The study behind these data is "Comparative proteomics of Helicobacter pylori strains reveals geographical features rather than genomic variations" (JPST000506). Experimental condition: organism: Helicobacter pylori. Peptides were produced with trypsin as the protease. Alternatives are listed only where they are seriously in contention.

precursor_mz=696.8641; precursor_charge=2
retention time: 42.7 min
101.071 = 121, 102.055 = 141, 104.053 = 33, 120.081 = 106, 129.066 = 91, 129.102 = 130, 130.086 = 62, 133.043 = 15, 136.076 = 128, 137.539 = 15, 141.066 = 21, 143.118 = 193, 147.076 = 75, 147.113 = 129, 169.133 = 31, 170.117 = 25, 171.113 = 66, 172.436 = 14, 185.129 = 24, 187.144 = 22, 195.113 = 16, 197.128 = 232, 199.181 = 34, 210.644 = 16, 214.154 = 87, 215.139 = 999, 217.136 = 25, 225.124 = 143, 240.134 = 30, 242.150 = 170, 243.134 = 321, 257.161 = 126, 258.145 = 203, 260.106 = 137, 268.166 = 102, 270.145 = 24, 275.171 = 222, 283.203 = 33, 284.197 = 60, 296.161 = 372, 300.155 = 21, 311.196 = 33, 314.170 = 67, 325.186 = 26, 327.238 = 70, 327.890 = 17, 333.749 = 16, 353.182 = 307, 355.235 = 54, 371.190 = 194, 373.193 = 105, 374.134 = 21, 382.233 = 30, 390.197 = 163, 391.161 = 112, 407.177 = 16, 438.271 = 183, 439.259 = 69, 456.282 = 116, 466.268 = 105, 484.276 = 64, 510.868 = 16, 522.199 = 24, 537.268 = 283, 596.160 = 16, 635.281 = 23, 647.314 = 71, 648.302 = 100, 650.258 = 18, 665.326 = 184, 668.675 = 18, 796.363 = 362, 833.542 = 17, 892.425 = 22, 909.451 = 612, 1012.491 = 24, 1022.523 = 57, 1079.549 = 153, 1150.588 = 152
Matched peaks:
m/z 147.113: y1 +K
m/z 275.171: y2 +Q
m/z 390.197: y3 +D
m/z 537.268: y4 +F
m/z 665.326: y5 +Q
m/z 796.363: y6 +M
m/z 909.451: y7 +L
m/z 1022.523: y8 +I
m/z 1079.549: y9 +G
m/z 1150.588: y10 +A
m/z 243.134: b2 +EL
m/z 314.170: b3 +A
m/z 371.190: b4 +G
m/z 484.276: b5 +I
m/z 129.102: y1-H2O
m/z 130.086: y1-NH3
m/z 257.161: y2-H2O
m/z 258.145: y2-NH3
m/z 647.314: y5-H2O
m/z 648.302: y5-NH3
m/z 892.425: y7-NH3
m/z 225.124: b2-H2O
m/z 296.161: b3-H2O
m/z 353.182: b4-H2O
m/z 466.268: b5-H2O
m/z 102.055: a1
m/z 215.139: a2
m/z 456.282: a5
m/z 129.066: int(AG)
m/z 143.118: int(GI-CO)
m/z 171.113: int(GI)
m/z 185.129: int(LA)
m/z 242.150: int(LAG)
m/z 260.106: int(MQ)
m/z 284.197: int(GIL)
m/z 355.235: int(LAGI)
m/z 373.193: int(LMQ)
m/z 391.161: int(QFD)
m/z 407.177: int(MQF)
m/z 522.199: int(MQFD)
m/z 101.071: immonium Q
m/z 104.053: immonium M
m/z 120.081: immonium F
Best candidate: ELAGILMQFDQK
Match confidence: firm, 99%
Calculated monoisotopic mass: 1391.7119 Da
Explained intensity: 82%
Cleavages seen: 10 of 11
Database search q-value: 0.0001
Organism: Helicobacter pylori